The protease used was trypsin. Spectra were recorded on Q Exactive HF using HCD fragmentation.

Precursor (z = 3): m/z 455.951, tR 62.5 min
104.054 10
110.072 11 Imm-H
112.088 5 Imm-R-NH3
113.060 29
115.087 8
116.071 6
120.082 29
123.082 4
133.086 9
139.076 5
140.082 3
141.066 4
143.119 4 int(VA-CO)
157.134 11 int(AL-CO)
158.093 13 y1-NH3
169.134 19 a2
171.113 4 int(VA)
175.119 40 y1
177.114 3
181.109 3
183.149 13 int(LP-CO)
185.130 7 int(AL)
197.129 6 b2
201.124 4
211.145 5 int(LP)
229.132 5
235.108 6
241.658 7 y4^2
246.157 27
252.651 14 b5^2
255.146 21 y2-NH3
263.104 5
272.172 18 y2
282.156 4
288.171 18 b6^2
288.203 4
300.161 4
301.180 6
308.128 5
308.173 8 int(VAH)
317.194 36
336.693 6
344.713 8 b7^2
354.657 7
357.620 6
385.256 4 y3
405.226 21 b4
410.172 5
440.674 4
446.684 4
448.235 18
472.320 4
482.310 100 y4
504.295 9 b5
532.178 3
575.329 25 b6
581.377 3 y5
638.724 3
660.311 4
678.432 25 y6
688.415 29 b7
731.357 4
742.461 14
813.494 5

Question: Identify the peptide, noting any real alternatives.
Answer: PVAHVALPVPLPR - confident

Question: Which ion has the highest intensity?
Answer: m/z 482.310 corresponds to y4, i.e. the last 4 residues (PLPR), charge 1+.

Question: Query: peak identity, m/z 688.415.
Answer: Ion: b7. m/z: 688.415. Corresponds to the first 7 residues (PVAHVAL), charge 1+.

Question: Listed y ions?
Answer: y1, y2, y3, y4, y5 and y6.

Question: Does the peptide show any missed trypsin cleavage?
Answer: No.